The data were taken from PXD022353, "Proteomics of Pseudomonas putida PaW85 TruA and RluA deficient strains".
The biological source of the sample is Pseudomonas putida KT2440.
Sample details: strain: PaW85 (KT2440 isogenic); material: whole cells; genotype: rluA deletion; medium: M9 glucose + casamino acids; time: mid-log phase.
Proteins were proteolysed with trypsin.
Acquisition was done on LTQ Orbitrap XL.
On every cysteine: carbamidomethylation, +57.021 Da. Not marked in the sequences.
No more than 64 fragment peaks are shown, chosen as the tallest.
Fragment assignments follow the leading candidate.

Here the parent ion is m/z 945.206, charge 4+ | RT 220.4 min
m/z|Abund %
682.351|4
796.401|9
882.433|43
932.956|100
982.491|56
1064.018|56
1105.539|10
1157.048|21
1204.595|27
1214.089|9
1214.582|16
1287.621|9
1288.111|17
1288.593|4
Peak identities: 682.351 -> y11++ | 796.401 -> y13++ | 882.433 -> y15++ | 932.956 -> y16++ | 982.491 -> y17++ | 1064.018 -> y18++ | 1105.539 -> b9 | 1157.048 -> y20++ | 1204.595 -> b10 | 1214.089 -> y21++ | 1214.582 -> y21++ iso1 | 1287.621 -> y22++
Rank 1: IKIEQFDCAVFNGEYVTGDIDEAYLDRIEQAR - 0.90
Molecular formula: C166H253N43O56S
Calculated monoisotopic mass: 3776.7992 Da
Bonds covered: 10 of 31
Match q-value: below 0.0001
Source protein: Amidophosphoribosyltransferase (purF, Q88LD5)
Location: 450-481
Observed mass: 3776.795 Da
Order taken from the database: I1-A9, G13-E14, G18-D19, I20-D21, E22-R32